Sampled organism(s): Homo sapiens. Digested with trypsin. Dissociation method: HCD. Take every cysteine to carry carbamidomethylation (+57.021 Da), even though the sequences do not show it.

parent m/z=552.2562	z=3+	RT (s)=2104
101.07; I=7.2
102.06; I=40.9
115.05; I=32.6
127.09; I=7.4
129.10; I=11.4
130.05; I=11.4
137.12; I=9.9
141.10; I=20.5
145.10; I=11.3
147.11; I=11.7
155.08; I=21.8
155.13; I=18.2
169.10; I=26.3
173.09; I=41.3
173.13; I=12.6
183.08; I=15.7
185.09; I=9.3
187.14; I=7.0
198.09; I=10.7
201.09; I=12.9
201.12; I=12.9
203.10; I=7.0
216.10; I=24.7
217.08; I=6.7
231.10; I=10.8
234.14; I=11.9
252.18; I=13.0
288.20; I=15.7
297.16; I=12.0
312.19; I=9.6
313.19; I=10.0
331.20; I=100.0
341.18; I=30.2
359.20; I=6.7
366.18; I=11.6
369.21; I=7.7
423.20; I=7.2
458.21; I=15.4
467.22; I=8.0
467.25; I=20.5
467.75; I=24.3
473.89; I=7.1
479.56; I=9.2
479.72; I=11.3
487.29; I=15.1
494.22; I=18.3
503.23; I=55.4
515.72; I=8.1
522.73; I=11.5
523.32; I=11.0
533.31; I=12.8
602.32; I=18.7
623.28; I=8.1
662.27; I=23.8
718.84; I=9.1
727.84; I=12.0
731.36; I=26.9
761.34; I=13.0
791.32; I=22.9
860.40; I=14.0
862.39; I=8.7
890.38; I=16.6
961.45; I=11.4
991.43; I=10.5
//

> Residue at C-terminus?
Lysine, i.e. K.

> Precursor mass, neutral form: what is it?
Subtract 1.00728 from the m/z and multiply the result by 3: 1653.747 Da.

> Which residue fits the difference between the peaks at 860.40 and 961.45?
The gap equals 101.05 and corresponds to threonine (T), which has a residue mass of 101.05.

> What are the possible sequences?
EAPGPNGATEEDGVPSK
Confidence: firm, 99%

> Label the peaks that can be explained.
y(3) at 331.20; a(2) at 173.09; a(1) at 102.06; int. GVPS at 341.18; y(7) at 731.36; y(6) at 602.32; b(2)-H2O at 183.08; y(5) at 487.29; y(8) at 860.40; b(2) at 201.09; y(15)^2 at 727.84; y(2) at 234.14; y(1) at 147.11; int. PGPN at 366.18; y(9) at 961.45; y(1)-H2O at 129.10; y(3)-H2O at 313.19; y(15)-H2O^2 at 718.84; b(7) at 623.28; int. PGPNG at 423.20

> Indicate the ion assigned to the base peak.
For m/z 331.20, the assignment is y(3): the last 3 residues (PSK), charge 1+.

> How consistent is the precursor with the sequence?
By calculation the m/z is 552.2567, which means an error of -0.9 ppm.

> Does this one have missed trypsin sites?
No site was missed.